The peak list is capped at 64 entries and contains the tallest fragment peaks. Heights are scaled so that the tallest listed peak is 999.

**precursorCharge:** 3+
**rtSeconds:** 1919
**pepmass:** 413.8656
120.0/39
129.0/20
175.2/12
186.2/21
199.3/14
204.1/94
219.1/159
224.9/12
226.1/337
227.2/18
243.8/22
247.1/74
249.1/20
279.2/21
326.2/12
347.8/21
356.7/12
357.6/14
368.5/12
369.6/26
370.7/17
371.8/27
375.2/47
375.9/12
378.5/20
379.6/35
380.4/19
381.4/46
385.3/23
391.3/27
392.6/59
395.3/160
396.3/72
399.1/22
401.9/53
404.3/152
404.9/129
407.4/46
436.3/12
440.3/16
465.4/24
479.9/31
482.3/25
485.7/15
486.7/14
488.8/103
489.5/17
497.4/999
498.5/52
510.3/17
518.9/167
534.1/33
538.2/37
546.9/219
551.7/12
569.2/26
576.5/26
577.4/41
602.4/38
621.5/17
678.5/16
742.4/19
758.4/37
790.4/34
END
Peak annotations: {"204.1": "y2 +GK", "482.3": "y4 +YD", "371.8": "y6^2+ +LM(+15.99)", "497.4": "y8^2+ +NH", "546.9": "y9^2+ +V", "247.1": "b2 +FV", "758.4": "b6", "518.9": "b8^2+ +YD", "186.2": "y2-18", "219.1": "a2"}
Candidates:
1. FVNHLM(+15.99)YDGK, 99%
Modifications: oxidation on M6 | Monoisotopic mass: 1238.5754 Da | Intensity explained: 46% | Protein match: Small ribosomal subunit protein uS7 (rpsG, Q8A473) | Organism: Bacteroides thetaiotaomicron | Order not shown by the fragments: N3-H4, L5-M6, Y7-D8, G9-K10

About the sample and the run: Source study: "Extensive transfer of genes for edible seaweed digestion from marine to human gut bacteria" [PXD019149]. Organism of origin: Bacteroides thetaiotaomicron. Sample details: strain: 3731. The peptides come from proteins digested with trypsin. Mass spectrometer LTQ Orbitrap Classic, fragmentation CID. Low-resolution MS/MS; allow 0.5 m/z on fragment masses.